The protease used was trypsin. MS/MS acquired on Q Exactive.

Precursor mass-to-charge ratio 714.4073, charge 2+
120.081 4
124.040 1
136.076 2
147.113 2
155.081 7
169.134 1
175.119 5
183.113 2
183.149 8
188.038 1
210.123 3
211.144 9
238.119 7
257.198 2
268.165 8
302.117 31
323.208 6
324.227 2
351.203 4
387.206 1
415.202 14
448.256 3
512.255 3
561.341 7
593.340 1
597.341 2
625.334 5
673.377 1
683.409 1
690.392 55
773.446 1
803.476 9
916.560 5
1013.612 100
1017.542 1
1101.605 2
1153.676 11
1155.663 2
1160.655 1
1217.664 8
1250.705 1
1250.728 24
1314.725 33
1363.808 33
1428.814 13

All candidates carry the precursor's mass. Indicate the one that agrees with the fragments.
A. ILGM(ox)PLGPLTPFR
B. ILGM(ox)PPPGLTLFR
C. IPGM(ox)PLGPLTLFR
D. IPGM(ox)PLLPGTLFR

IPGM(ox)PLLPGTLFR, option D.

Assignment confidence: very high
Fragment assignments:
* 175.12 = y1 +R
* 593.34 = y5
* 690.39 = y6 +P
* 803.48 = y7 +L
* 916.56 = y8 +L
* 1013.61 = y9 +P
* 1160.66 = y10 +M(ox)
* 1217.66 = y11 +G
* 1314.73 = y12 +P
* 211.14 = b2 +IP
* 268.17 = b3 +G
* 415.20 = b4 +M(ox)
* 512.26 = b5 +P
* 625.33 = b6 +L
* 1153.68 = y11-CH4SO
* 1250.73 = y12-CH4SO
* 351.20 = b4-CH4SO
* 448.26 = b5-CH4SO
* 561.34 = b6-CH4SO
* 183.15 = a2
* 387.21 = a4
* 597.34 = a6
* 155.08 = internal PG
* 302.12 = internal PGM(ox)
* 324.23 = internal PLL
* 120.08 = immonium F